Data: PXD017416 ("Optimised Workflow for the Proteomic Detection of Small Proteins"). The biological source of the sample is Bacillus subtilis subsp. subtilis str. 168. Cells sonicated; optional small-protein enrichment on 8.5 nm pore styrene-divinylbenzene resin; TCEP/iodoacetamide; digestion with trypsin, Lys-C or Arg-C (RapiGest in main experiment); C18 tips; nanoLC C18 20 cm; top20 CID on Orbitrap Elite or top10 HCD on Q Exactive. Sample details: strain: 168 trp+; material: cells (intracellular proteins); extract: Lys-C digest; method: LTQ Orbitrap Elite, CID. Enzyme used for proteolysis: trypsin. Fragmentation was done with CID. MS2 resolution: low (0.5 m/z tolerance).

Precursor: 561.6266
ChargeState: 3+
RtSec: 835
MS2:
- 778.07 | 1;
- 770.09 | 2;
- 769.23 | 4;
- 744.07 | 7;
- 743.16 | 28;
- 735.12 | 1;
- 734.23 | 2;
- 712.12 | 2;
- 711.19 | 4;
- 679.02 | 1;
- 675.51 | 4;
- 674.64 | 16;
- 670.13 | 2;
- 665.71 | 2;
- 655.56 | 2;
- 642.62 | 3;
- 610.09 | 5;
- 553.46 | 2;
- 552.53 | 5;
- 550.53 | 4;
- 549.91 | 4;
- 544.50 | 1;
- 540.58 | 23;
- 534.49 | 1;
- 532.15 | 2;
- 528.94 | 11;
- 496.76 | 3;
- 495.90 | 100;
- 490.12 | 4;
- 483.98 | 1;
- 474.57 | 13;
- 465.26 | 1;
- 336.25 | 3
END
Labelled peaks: {"y10 2+": 552.53, "y11 2+ +D": 610.09, "y12 2+ +E": 674.64, "y13 2+ +H": 743.16, "y14 3+ +V": 528.94, "b3 +VVH": 336.25}
Likeliest peptide: VVHEDNAAIRGM(ox)INK
Reliability: 0.99
Other possibilities: nothing close
PTMs: oxidation on M12
Calculated monoisotopic mass: 1681.8570 Da
Precursor mass error: +0.6 ppm
Matched intensity: 26%
Bond coverage: 5 of 14
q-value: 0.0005
Source protein: Large ribosomal subunit protein uL30 (rpmD, P19947)
Taxon: Bacillus subtilis
Cleavage: one end was not made by the enzyme